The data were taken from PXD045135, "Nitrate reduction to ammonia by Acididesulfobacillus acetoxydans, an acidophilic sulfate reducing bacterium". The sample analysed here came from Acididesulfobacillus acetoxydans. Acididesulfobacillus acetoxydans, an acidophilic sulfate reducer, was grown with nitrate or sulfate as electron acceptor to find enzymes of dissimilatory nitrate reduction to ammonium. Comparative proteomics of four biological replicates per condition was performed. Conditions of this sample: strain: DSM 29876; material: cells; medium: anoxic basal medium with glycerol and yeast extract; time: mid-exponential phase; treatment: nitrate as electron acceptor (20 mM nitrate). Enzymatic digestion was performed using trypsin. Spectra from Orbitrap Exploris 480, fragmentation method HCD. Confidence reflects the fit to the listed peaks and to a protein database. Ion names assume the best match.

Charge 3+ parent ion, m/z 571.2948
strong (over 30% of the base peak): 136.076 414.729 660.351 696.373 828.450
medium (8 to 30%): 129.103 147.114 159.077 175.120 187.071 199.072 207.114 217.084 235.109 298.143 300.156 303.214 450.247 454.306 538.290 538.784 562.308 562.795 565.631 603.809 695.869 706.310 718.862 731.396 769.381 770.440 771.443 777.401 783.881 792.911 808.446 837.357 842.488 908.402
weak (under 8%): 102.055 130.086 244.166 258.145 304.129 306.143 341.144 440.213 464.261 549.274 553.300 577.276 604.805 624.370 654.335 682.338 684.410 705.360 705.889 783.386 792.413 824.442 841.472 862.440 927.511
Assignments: 136.076 (immonium Y), 660.351 (y11^2), 696.373 (y12^2 13C), 695.869 (y12^2), 603.809 (y10^2), 175.120 (y1), 777.401 (y13^2), 538.290 (y9^2), 303.214 (y2), 159.077 (b2), 769.381 (b14^2), 304.129 (b3-H2O), 862.440 (y7), 102.055 (immonium E)
Interpretation: GTYALMGRPGFEEKR [99%]
Monoisotopic mass: 1710.8512 Da
Intensity explained: 30%
Organism: Acididesulfobacillus acetoxydans
Measured neutral mass: 1710.863 Da
Residues whose order the peaks leave open: G1-T2, G7-R8, P9-E13
Further peaks fit a co-eluting peptide: YAAMEAEMAR [z=2] - 235.109 (b2), 306.143 (b3), 577.276 (y5), 837.357 (y7), 908.402 (y8)